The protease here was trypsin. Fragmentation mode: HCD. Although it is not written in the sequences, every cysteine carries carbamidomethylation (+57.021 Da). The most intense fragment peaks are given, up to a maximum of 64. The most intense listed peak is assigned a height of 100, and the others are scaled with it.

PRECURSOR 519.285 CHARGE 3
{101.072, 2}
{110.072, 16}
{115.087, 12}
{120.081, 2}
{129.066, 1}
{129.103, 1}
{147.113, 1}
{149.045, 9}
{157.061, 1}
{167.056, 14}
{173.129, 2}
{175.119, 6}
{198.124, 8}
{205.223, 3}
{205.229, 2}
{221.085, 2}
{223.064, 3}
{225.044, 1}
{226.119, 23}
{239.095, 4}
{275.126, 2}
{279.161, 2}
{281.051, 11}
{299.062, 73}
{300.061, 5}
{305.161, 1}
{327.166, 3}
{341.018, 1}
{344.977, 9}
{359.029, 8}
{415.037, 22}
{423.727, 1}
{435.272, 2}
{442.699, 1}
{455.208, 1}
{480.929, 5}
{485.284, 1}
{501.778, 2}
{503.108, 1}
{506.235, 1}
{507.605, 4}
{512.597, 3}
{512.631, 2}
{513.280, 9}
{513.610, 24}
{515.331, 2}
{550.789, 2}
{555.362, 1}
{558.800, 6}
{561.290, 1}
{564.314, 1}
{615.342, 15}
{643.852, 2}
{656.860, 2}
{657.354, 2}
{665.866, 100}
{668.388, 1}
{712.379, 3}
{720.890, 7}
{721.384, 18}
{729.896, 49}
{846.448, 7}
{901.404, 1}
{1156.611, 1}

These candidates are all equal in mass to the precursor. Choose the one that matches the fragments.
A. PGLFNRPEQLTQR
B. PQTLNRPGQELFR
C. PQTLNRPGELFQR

B, that is, PQTLNRPGQELFR. Number of matched b and y ions: 2 for A, 13 for B and 10 for C.

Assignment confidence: confident
Marked peaks: 175.12 (y1), 435.27 (y3), 564.31 (y4), 846.45 (y7), 423.73 (y7^2+), 501.78 (y8^2+), 558.80 (y9^2+), 615.34 (y10^2+), 665.87 (y11^2+), 729.90 (y12^2+), 226.12 (b2), 327.17 (b3), 561.29 (b10^2+), 305.16 (y2-NH3), 656.86 (y11-H2O^2+), 657.35 (y11-NH3^2+), 720.89 (y12-H2O^2+), 721.38 (y12-NH3^2+), 198.12 (a2), 513.28 (precursor-H2O^3+), 513.61 (precursor-NH3^3+), 485.28 (int TLNR), 101.07 (immonium Q), 120.08 (immonium F)